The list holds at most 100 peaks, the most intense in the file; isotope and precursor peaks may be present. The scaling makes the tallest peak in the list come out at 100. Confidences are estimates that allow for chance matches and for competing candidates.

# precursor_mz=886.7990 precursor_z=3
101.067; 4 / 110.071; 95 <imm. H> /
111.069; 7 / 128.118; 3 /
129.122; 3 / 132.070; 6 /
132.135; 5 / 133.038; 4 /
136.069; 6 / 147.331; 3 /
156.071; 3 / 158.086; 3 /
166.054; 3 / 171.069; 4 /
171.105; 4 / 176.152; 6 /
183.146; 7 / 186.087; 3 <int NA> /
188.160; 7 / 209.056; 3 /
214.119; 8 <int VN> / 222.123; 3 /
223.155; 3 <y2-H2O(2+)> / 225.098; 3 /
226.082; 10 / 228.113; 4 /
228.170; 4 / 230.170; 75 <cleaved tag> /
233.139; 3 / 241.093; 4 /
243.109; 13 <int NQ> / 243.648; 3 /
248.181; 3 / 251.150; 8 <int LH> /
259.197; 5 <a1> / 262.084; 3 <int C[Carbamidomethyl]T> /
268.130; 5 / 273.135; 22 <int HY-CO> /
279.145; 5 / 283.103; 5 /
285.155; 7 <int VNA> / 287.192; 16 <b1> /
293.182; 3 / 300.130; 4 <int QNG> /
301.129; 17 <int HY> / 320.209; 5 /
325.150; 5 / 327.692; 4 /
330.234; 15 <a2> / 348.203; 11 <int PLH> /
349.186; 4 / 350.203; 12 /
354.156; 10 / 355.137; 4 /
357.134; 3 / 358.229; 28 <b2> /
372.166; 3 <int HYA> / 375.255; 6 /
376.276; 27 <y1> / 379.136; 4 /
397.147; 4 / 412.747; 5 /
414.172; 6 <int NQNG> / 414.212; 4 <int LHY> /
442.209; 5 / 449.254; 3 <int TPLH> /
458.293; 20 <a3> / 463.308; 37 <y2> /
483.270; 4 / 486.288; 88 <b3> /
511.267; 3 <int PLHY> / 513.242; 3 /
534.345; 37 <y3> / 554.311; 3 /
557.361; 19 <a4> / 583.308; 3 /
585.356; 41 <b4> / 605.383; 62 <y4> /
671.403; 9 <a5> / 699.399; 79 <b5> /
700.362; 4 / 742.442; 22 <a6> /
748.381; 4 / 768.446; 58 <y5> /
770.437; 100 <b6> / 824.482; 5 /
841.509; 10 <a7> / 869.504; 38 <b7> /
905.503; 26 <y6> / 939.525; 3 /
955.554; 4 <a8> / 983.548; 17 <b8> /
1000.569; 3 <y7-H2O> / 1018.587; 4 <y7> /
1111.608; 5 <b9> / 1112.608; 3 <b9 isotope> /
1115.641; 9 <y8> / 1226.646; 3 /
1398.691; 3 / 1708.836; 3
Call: [TMT6plex]-GAQVNAVNQNGC[Carbamidomethyl]TPLHYAASK[TMT6plex]
Assignment confidence: 99%
Chemical formula: C108[13C]8H186N32[15N]2O35S | Precursor mass error: +0.1 ppm | Share of listed intensity explained: 81% | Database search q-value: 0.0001 | Precursor neutral mass: 2657.375 Da

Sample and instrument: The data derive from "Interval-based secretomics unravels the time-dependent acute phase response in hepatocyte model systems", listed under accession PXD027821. Organism: Homo sapiens. Sample conditions: material: secretome (cell culture supernatant). The proteins had been digested by trypsin. Instrument for these spectra: Q Exactive.